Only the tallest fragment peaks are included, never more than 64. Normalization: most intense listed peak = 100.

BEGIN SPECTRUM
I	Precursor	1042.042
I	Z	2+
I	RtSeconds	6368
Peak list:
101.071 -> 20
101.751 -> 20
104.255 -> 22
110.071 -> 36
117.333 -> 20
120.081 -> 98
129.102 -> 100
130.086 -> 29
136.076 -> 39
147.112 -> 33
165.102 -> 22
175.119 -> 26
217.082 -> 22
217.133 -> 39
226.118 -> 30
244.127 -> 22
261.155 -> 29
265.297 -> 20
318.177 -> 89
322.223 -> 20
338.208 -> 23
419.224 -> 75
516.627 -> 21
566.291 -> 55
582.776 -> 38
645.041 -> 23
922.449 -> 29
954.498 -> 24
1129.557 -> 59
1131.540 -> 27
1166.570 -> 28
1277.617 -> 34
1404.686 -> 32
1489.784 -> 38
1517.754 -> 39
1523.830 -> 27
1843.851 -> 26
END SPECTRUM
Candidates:
- (fo)-VLPFFERPDFQLFTGNK (0.90)
Mods: formylation on the N-terminus
Molecular formula: C100H143N23O26
Calculated monoisotopic mass: 2082.0575 Da
Explained intensity: 59%
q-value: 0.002
Precursor neutral mass: 2082.069 Da
Residues the ladder does not order: V1-P3, F4-R7, P8-D9, F10-Q11
Explained peaks: immonium Q (101.07) | immonium F (120.08) | y1-H2O (129.10) | y1-NH3 (130.09) | y1 (147.11) | y2-NH3 (244.13) | y2 (261.16) | y3 (318.18) | b3 (338.21) | y4 (419.22) | y5 (566.29) | y8 (954.50) | b9 (1129.56) | y10 (1166.57) | b11 (1404.69) | a12 (1489.78) | b12 (1517.75)

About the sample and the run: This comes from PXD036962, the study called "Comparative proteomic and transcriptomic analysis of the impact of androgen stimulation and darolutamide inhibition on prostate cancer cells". The sample was obtained from Homo sapiens. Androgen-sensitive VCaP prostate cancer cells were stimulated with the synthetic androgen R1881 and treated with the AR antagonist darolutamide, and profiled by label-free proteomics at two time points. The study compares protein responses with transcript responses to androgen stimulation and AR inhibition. Proteins were cut into peptides with trypsin. Fragmentation by HCD; spectra measured on Q Exactive Plus.